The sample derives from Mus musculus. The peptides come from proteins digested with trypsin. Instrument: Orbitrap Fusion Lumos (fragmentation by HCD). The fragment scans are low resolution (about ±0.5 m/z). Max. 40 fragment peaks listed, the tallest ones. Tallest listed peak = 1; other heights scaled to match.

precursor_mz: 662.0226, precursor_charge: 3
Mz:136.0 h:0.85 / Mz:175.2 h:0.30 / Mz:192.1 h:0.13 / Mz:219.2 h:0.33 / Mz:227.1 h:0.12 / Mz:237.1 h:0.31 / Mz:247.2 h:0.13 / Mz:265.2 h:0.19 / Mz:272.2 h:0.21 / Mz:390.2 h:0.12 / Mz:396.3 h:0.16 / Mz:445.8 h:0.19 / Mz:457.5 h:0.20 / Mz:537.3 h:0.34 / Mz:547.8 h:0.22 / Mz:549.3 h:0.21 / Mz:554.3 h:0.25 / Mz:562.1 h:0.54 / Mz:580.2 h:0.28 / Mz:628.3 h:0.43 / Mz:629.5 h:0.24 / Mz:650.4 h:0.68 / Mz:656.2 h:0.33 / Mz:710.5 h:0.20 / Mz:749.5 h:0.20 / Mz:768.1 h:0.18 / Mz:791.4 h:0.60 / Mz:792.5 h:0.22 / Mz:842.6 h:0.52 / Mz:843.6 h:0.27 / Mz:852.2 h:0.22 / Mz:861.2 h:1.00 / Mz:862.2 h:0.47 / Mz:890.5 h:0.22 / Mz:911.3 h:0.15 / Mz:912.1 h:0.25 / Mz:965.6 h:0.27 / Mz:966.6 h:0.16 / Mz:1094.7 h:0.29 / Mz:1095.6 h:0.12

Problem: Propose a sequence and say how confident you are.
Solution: RGELTAYVEDTVLFSKR
Assignment confidence: very strong

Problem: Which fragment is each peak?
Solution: {"175.2": "y1", "390.2": "y3", "537.3": "y4", "650.4": "y5", "749.5": "y6", "965.6": "y8", "1094.7": "y9", "547.8": "y9(2+)", "628.3": "b6", "791.4": "b7", "396.3": "b7(2+)", "890.5": "b8", "445.8": "b8(2+)", "656.2": "precursor-H2O(3+)", "136.0": "imm Y", "792.5": "b7 isotope", "966.6": "y8 isotope", "1095.6": "y9 isotope"}

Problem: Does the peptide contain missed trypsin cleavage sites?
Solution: Total missed: 2 (after R1 and K16).

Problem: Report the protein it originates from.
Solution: Rho guanine nucleotide exchange factor 26 (Arhgef26, D3YYY8), residues 657 to 673.

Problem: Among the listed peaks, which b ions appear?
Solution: b6, b7 and b8.